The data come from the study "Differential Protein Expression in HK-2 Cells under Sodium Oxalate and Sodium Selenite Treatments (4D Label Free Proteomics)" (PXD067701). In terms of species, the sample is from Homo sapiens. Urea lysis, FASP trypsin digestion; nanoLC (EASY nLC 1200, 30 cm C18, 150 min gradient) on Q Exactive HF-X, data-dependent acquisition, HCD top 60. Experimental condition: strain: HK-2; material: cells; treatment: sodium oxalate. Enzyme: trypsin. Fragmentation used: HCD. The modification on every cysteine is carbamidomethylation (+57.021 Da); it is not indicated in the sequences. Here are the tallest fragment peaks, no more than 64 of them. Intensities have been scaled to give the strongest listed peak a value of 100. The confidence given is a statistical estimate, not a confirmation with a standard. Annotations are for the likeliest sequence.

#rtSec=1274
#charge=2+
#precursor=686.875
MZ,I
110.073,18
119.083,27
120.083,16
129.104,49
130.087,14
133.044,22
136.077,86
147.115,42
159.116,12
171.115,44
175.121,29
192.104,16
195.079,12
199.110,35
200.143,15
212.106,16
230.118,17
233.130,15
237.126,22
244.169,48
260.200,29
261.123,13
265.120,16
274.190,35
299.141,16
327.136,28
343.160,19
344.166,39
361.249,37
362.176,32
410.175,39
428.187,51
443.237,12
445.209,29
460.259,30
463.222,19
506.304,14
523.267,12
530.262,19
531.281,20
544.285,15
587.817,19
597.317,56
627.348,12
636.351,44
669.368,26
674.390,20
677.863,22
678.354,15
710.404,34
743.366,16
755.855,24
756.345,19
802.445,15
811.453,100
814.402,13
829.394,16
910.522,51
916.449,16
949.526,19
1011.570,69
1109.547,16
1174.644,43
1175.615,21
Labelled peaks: {"y1 +R": 175.121, "y2 +V": 274.190, "y4 +GE": 460.259, "y5 +H": 597.317, "y6 +L": 710.404, "y7 +T": 811.453, "y8 +V": 910.522, "y9 +T": 1011.570, "y10 +Y": 1174.644, "y10^2": 587.817, "y11^2 +P": 636.351, "b2 +TP": 199.110, "b3 +Y": 362.176, "b4 +T": 463.222, "y11-H2O^2": 627.348, "b3-H2O": 344.166, "b4-H2O": 445.209, "b5-H2O": 544.285, "a2": 171.115, "precursor-H2O^2": 677.863, "precursor-NH3^2": 678.354, "YT-CO internal": 237.126, "YT internal": 265.120, "H immonium": 110.073, "Y immonium": 136.077}
Suggested sequence: TPYTVTLHGEVR (0.99)
PTMs: none
Formula: C61H97N17O19
Calculated monoisotopic mass: 1371.7147 Da
Explained intensity: 52%
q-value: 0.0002
Protein match: Tenascin (TNC, P24821)
Species: Homo sapiens
Neutral mass: 1371.735 Da
Residues the ladder does not order: G9-E10